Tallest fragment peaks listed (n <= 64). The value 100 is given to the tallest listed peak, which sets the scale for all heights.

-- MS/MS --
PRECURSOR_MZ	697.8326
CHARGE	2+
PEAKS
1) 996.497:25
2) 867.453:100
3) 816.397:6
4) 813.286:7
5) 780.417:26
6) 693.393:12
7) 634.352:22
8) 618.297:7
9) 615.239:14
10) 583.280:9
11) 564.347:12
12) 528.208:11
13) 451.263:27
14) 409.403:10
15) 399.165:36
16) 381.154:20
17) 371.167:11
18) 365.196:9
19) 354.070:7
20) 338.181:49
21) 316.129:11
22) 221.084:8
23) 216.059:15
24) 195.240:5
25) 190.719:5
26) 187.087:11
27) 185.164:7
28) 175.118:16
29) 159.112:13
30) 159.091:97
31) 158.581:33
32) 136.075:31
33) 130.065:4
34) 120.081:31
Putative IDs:
1. [Gln->pyro-Glu]-QTWESSEILYR	almost certain, 99%
PTMs: cyclisation to pyroglutamate on the N-terminus
Molecular formula: C63H91N15O21
Mass error: -0.5 ppm
Share of listed intensity explained: 72%
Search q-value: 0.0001
From protein: PDZ domain-containing protein 8 (PDZD8, Q8NEN9)
Location: 677-687
Observed mass: 1393.651 Da
Explained peaks: 136.075 immonium Y, 159.091 immonium W, 175.118 y1, 316.129 internal WE, 338.181 y2, 371.167 a3, 381.154 b3-H2O, 399.165 b3, 451.263 y3, 528.208 b4, 564.347 y4, 583.280 y9-NH3^2, 615.239 b5, 693.393 y5, 780.417 y6, 867.453 y7, 996.497 y8

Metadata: The material is from Homo sapiens. DSP-crosslinked HCT116 lysates; antibody pull-down on protein G magnetic beads, on-column trypsin digestion, C18 StageTips; 50 cm PepMap column, 140 min gradient, Q Exactive Plus, data-dependent top-10 HCD; MaxQuant/Andromeda peak lists. Recorded for this sample: strain: HCT116; material: cells; treatment: DSP crosslinking; extract: immunoprecipitation, on-bead tryptic digest. Digestion protease: trypsin. Measured on Q Exactive Plus. These are deconvoluted peaks, so an ion of higher charge, the precursor included, can appear at its 1+ m/z.